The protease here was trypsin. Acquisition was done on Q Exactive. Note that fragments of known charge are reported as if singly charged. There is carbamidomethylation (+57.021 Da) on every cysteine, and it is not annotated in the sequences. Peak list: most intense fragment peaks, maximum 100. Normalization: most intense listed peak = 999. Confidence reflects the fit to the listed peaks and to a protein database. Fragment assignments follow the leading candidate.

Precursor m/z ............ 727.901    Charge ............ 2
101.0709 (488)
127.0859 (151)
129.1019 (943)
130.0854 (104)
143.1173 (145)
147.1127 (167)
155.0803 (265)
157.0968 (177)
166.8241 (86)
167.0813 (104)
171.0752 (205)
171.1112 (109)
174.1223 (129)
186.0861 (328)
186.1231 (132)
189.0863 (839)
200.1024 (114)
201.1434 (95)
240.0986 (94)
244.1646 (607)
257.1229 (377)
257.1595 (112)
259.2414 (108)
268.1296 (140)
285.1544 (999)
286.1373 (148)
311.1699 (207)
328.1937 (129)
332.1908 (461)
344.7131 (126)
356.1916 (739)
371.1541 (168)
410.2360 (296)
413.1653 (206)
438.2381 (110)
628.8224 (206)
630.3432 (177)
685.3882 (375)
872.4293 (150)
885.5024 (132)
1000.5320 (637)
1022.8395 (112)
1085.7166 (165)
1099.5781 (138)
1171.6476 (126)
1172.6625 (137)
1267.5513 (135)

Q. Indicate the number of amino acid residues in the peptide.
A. Residue count: 15.

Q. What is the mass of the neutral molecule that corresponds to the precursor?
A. A neutral mass of 1453.787 Da follows from (m/z − 1.00728) × 2.

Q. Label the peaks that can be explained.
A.
m/z 147.11: y1 +K
m/z 244.16: y2 +P
m/z 685.39: y7
m/z 885.50: y9 +TV
m/z 1000.53: y10 +D
m/z 157.10: b2 +VG
m/z 285.15: b3 +Q
m/z 356.19: b4 +A
m/z 130.09: y1-NH3
m/z 268.13: b3-NH3
m/z 438.24: b5-NH3
m/z 129.10: a2
m/z 257.16: a3
m/z 328.19: a4
m/z 143.12: int AV-CO
m/z 171.11: int AV
m/z 186.09: int GQ
m/z 186.12: int GK
m/z 200.10: int QA
m/z 257.12: int GQA
m/z 286.14: int AVD
m/z 101.07: Imm-Q

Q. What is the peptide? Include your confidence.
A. VGQAVDTVGQAGKPK
Confidence in the match: almost certain

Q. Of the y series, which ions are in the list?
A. y1, y2, y7, y9 and y10.

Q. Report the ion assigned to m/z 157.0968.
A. m/z 157.0968: b2, the first 2 residues (VG), charge 1+.